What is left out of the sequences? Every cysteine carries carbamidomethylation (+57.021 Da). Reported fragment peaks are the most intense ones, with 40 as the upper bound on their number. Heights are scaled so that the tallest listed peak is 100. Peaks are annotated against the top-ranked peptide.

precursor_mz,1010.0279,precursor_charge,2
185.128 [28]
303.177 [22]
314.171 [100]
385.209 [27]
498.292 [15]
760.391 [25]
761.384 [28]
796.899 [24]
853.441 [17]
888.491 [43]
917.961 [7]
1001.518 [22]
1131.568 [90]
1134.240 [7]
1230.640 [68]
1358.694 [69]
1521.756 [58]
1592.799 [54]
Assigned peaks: 303.177 y3 +GAR | 760.391 y7 | 1230.640 y11 | 1358.694 y12 +Q | 1521.756 y13 +Y | 761.384 y13²⁺ | 1592.799 y14 +A | 796.899 y14²⁺ | 853.441 y15²⁺ +I | 917.961 y16²⁺ +E | 185.128 b2 +LA | 314.171 b3 +E | 498.292 b5 +IA | 888.491 b8 +YQV | 1131.568 b10 +NE | 1001.518 parent-NH3²⁺ | 385.209 int(AEIA)
Best match: LAEIAYQVNEKTENIGAR
Match confidence: 0.99
Precursor mass error: -1.0 ppm
Bonds covered: 10 of 17
Source protein: ATP-dependent protease ATPase subunit HslU (hslU, Q88D27)
Species: Pseudomonas putida

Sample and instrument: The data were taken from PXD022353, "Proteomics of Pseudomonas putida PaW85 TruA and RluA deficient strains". Source organism: Pseudomonas putida KT2440. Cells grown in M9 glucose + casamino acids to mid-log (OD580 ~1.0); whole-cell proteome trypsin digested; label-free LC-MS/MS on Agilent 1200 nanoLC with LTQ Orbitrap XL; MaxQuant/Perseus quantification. Recorded for this sample: strain: PaW85 (KT2440 isogenic); material: whole cells; genotype: wild type; medium: M9 glucose + casamino acids; time: mid-log phase. The sample was digested using trypsin. MS/MS acquired on LTQ Orbitrap XL.